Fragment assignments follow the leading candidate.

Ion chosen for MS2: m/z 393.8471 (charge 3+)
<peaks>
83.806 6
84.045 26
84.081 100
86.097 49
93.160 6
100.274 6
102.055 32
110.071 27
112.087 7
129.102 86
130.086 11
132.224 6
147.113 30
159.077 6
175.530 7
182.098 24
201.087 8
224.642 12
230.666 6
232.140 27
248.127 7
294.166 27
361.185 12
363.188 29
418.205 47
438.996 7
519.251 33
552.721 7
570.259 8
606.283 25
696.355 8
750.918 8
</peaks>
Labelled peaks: 84.045 -> immonium E-H2O; 86.097 -> immonium L/I; 102.055 -> immonium E; 110.071 -> immonium H; 112.087 -> immonium R-NH3; 159.077 -> internal-TG; 182.098 -> b_3-H3PO4^2; 232.140 -> y_2; 294.166 -> b_2; 361.185 -> y_3; 363.188 -> b_3-H3PO4; 418.205 -> y_4; 519.251 -> y_5; 606.283 -> y_6
Rank 1: RHS[+79.9663]LSTGEGR
Posterior probability: 98%
PTMs: phosphorylation on S3
Molecular formula: C43H75N18O19P
Calculated monoisotopic mass: 1178.5193 Da
Share of listed intensity explained: 53%
Backbone bonds with an ion: 6 of 9
Stretches of unproven order: R1-H2, S3-L4, G9-R10

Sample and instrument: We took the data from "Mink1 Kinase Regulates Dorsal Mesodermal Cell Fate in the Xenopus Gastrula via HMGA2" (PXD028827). Source species: Xenopus tropicalis. Embryos lysed in RIPA buffer with protease and phosphatase inhibitors, soluble fraction kept, Bradford quantification; peptides split into enriched and flow-through fractions; LC-MS/MS on Orbitrap. The peptides were measured on LTQ Orbitrap Elite.